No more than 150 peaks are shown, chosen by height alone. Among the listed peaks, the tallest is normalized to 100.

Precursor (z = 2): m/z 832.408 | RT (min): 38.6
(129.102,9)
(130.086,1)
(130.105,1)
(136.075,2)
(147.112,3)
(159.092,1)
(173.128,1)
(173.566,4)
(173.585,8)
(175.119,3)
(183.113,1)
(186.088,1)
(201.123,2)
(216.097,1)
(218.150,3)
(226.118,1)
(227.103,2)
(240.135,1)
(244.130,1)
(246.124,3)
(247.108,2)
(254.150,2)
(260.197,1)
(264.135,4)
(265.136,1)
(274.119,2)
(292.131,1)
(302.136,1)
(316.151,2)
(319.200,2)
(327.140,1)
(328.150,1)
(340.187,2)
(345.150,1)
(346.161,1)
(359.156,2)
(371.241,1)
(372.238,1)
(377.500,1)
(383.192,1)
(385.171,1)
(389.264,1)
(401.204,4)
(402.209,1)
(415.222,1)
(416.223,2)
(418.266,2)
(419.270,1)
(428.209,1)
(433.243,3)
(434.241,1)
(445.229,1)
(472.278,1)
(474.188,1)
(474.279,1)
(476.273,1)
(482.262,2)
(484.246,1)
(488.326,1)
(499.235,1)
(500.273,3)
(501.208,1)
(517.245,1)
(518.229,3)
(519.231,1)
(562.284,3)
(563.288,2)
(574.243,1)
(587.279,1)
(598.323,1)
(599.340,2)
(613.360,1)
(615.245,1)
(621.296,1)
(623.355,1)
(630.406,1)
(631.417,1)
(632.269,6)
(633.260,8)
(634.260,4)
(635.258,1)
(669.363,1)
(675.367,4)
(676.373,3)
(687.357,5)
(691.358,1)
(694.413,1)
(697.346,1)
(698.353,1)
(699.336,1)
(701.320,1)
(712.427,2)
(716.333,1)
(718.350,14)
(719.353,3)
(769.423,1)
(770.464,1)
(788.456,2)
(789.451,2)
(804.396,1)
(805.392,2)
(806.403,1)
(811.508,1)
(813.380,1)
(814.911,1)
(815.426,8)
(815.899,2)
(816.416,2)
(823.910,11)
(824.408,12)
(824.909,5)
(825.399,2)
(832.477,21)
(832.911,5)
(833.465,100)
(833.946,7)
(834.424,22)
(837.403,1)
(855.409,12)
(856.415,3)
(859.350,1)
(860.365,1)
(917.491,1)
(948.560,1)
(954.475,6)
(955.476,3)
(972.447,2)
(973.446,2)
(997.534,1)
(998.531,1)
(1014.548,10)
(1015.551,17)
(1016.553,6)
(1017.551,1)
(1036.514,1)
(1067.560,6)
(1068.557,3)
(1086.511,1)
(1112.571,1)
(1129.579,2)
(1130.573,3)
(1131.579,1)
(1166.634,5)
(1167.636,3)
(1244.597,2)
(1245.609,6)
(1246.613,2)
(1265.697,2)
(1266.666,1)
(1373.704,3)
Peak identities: y1 = 147.112 | y2 = 218.150 | y3 = 319.200 | y4 = 433.243 | y5 = 562.284 | y6 = 675.367 | y7 = 788.456 | y8 = 917.491 | y9 = 1014.548 | y10 = 1129.579 | y11 = 1244.597 | b2 = 292.131 | y1-H2O = 129.102 | y1-NH3 = 130.086 | y2-NH3 = 201.123 | y4-H2O = 415.222 | y4-NH3 = 416.223 | y9-NH3 = 997.534 | b2-H2O = 274.119 | b4-H2O = 517.245 | b4-NH3 = 518.229 | b5-H2O = 632.269 | b5-NH3 = 633.260 | b7-NH3 = 859.350 | b8-NH3 = 972.447 | a2 = 264.135 | prec-NH3^2 = 823.910 | PEI internal = 340.187 | KDD internal = 359.156 | Imm-Y = 136.075 | y1-H2O isotope = 130.105 | a2 isotope = 265.136 | b4-NH3 isotope = 519.231 | y5 isotope = 563.288 | b5-NH3 isotope = 634.260 | b5-NH3 2nd isotope = 635.258 | y6 isotope = 676.373 | prec-NH3^2 isotope = 824.408 | prec-NH3^2 2nd isotope = 824.909 | b8-NH3 isotope = 973.446 | y9-NH3 isotope = 998.531 | y10 isotope = 1130.573 | y10 2nd isotope = 1131.579
Suggested sequence: QYKDDPEILENTAK (99%)
Bonds covered: 12 of 13 | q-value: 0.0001 | Source protein: ABPA3 (Scgb1b3, J3QJY4) | Location: 50-63 | Stretches of unproven order: Q1-Y2

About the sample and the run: The biological source of the sample is Mus musculus. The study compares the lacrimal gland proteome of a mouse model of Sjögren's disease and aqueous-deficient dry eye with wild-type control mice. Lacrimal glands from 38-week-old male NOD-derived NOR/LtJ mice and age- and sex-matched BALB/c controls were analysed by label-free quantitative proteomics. The digestion used trypsin. Mass spectrometer: Orbitrap Fusion ETD. Fragmentation method: HCD.